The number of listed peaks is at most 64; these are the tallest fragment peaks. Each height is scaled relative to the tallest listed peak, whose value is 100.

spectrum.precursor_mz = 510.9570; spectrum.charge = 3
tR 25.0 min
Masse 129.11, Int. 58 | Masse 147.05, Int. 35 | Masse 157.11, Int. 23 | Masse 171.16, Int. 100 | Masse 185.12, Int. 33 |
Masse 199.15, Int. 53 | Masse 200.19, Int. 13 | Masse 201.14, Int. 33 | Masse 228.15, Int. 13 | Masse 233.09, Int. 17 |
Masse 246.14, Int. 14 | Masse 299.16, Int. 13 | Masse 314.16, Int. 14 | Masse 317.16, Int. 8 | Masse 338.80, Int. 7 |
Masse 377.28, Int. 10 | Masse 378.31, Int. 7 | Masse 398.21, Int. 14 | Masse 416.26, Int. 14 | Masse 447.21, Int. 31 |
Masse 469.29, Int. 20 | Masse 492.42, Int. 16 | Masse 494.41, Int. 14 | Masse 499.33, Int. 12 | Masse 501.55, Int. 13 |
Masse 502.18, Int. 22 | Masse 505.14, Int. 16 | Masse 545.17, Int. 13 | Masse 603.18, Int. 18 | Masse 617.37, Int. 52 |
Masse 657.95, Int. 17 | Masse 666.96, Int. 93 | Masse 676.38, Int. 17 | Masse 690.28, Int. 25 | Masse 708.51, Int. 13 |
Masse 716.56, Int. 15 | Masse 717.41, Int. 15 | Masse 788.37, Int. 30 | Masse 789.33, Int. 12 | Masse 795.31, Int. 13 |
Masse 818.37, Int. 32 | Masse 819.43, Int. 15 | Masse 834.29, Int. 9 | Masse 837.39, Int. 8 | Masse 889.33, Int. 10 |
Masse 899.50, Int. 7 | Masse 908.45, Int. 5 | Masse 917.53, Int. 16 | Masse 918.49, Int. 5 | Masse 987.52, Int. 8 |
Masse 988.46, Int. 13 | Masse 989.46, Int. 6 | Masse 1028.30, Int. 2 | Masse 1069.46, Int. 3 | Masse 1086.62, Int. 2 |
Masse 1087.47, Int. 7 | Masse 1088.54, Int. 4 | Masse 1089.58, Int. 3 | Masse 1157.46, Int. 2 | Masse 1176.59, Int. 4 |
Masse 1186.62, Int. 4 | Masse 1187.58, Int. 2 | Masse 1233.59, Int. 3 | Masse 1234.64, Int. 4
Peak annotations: y1 +K at 147.05; y2 +V at 246.14; y3 +M at 377.28; y5 +PE at 603.18; y6 +S at 690.28; y7 +K at 818.37; y8 +V at 917.53; y9 +A at 988.46; y10^2 +T at 545.17; y11 +S at 1176.59; y12 +G at 1233.59; y12^2 at 617.37; y13^2 +V at 666.96; y14^2 +V at 716.56; b2 +VV at 199.15; y1-18 at 129.11; y2-18 at 228.15; y8-18 at 899.50; y13-18^2 at 657.95; a2 at 171.16; prec-18^3 at 505.14; y7+i at 819.43; y8+i at 918.49; y9+i at 989.46
Best match: VVVGSTAVKSPEMVK
Probability correct: 99%
PTMs: none; Chemical formula: C67H119N17O21S; Precursor error: +0.3 ppm; Intensity explained: 56%; Residues the ladder does not order: P11-E12

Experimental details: Proteolytic enzyme: trypsin. Instrument: Orbitrap Fusion, HCD. Fragment m/z values are accurate only to about 0.5.